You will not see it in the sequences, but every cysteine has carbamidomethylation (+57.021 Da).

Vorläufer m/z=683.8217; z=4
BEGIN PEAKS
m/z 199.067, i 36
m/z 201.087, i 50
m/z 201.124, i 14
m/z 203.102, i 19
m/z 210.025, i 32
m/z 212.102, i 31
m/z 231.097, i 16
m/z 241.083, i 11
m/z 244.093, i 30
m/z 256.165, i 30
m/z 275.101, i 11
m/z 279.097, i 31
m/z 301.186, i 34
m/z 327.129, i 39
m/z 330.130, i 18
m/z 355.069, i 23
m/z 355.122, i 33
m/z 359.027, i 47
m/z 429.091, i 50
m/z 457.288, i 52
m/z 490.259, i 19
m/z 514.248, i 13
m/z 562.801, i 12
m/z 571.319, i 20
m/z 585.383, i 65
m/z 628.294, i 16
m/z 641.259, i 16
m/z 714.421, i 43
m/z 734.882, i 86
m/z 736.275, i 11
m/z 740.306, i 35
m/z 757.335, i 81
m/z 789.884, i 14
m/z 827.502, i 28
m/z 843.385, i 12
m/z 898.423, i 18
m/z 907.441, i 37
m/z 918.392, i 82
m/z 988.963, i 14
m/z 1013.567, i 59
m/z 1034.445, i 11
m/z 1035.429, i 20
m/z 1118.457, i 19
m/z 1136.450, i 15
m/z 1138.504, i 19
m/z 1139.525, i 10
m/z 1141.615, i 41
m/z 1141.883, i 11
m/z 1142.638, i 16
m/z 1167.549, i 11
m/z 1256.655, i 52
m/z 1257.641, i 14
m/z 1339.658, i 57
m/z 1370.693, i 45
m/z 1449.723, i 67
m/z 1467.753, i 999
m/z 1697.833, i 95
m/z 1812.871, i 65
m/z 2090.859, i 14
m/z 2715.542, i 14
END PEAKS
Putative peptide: ALAEENEYDTEPNDQGEIEKRPGK
Confidence: near certain, 99%
Modified residues: none | Monoisotopic mass: 2731.2573 Da | Mass error: +0.1 ppm | Intensity explained: 75% | Source protein: quinol--cytochrome-c reductase (SMACR_08476, A0A8S8ZGR1) | Order not shown by the fragments: A1-A3, T10-E11, G16-E17, P22-K24
Assigned peaks: 1467.753 y13, 1697.833 y15, 757.335 b7, 1449.723 y13-H2O, 585.383 y5, 1812.871 y16, 1013.567 y9, 457.288 y4, 1256.655 y11, 201.087 int(AE), 1370.693 y12, 714.421 y6, 1141.615 y10, 327.129 int(PND), 740.306 b7-NH3, 301.186 y3, 279.097 int(YD), 212.102 int(PN), 256.165 b3, 244.093 int(EN), 827.502 y7, 571.319 y10 2+, 1035.429 b9, 203.102 int(TE-CO), 1138.504 b20 2+, 1118.457 b10-H2O, 898.423 y16-NH3 2+, 330.130 int(AEE), 231.097 int(TE), 628.294 b6, 789.884 y14-H2O 2+, 514.248 b5, 562.801 y10-NH3 2+

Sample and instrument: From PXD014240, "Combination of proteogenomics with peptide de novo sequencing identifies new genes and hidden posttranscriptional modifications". organism=Sordaria macrospora. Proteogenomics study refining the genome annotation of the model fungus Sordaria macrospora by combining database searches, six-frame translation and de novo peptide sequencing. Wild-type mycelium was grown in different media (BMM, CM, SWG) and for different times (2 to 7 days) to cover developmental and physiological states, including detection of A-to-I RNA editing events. Sample details: strain: R19027 (wild type); genotype: wild type; genome: PRJNA391581; material: mycelium; time: 7 days; medium: BMM liquid medium; method: trypsin digestion, pH 8. The protein sample was treated with trypsin for digestion.